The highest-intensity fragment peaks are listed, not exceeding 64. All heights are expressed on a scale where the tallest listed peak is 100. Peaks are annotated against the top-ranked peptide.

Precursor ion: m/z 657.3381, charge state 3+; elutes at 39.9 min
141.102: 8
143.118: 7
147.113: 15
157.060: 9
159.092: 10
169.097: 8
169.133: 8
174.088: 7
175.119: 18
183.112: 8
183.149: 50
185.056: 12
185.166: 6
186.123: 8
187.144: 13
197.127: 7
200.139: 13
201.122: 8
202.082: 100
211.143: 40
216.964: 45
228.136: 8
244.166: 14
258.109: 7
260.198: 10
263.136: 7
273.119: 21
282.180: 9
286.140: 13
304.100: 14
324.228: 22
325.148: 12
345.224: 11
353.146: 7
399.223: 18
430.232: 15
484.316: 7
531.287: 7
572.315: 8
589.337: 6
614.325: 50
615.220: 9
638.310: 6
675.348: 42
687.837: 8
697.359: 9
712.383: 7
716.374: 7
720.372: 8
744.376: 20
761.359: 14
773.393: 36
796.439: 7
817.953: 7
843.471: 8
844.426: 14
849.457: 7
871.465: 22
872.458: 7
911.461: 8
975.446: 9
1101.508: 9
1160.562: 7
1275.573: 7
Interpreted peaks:
  174.088 a2
  175.119 y1
  185.056 b2-NH3
  202.082 b2
  273.119 b3
  282.180 internal API
  324.228 internal PIL
  353.146 b4-NH3
  614.325 y5
  638.310 y11++
  687.837 y12++
  697.359 y6-CH4SO
  712.383 y13-CH4SO++
  744.376 y13++
  761.359 y6
  849.457 y15++
  911.461 y8-CH4SO
  975.446 y8
  1160.562 y10
Likeliest peptide: SNAPILVDGKDVM(ox)PEVNR
Chance of being right: 99%
Modifications: oxidation on M13
Chemical formula: C83H140N24O29S
Theoretical neutral mass: 1968.9939 Da
Share of listed intensity explained: 36%
Bond coverage: 10 of 17
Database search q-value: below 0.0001
Protein match: Glucose-6-phosphate isomerase (GPI, Q3ZBD7)
Residues: 107-124
Protein's organism: Bos taurus
Observed mass: 1968.992 Da

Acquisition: Source species: Bos taurus. Sample details: material: anterior pituitary; time: 21 weeks of age. For digestion, trypsin was used. Acquired on Q Exactive HF with HCD.